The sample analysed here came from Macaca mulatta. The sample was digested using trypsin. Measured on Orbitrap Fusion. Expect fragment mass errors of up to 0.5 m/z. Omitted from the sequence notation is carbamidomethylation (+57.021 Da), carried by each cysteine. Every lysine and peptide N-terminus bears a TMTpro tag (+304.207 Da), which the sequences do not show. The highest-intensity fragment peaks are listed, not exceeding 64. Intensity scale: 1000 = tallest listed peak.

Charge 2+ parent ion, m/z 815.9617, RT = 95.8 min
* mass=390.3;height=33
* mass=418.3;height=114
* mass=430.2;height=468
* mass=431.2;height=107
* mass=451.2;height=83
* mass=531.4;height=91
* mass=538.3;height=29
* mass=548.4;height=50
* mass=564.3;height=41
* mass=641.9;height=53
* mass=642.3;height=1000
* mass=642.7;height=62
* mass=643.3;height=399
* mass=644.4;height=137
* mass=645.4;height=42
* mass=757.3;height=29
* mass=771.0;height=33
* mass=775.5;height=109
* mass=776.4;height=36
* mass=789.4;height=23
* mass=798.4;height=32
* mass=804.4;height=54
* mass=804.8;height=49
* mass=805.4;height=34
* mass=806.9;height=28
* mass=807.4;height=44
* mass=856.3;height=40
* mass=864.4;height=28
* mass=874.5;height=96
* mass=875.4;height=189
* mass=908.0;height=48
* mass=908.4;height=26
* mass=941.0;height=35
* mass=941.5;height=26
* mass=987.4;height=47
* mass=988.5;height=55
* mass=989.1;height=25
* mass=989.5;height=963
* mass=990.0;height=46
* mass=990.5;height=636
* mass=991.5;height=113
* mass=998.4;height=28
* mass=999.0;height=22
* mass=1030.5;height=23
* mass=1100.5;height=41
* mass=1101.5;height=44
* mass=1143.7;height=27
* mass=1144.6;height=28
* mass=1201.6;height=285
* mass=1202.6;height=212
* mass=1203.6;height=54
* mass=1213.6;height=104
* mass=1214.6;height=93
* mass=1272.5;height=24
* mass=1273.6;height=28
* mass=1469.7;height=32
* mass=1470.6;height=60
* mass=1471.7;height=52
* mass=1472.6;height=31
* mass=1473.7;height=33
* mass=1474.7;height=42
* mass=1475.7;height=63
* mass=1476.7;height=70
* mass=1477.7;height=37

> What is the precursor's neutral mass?
The expression (m/z − 1.00728) × 2 evaluates to 1629.909 Da.

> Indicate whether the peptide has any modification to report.
Nope.

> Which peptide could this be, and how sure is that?
ILLMVDPDAPSR
Conf.: confident
Lower-ranked matches: -

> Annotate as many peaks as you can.
390.3 a1; 418.3 b1; 430.2 y4; 431.2 y4 M+1; 531.4 b2; 642.3 y6; 644.4 b3; 645.4 b3 M+1; 757.3 y7; 775.5 b4; 776.4 b4 M+1; 806.9 p-H2O(2+); 856.3 y8; 874.5 b5; 987.4 y9; 989.5 b6; 1100.5 y10; 1201.6 b8; 1202.6 b8 M+1; 1213.6 y11; 1214.6 y11 M+1; 1272.5 b9

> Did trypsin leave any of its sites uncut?
None were missed.

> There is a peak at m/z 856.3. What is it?
The peak at m/z 856.3 belongs to y8, i.e. the last 8 residues (VDPDAPSR), charge 1+.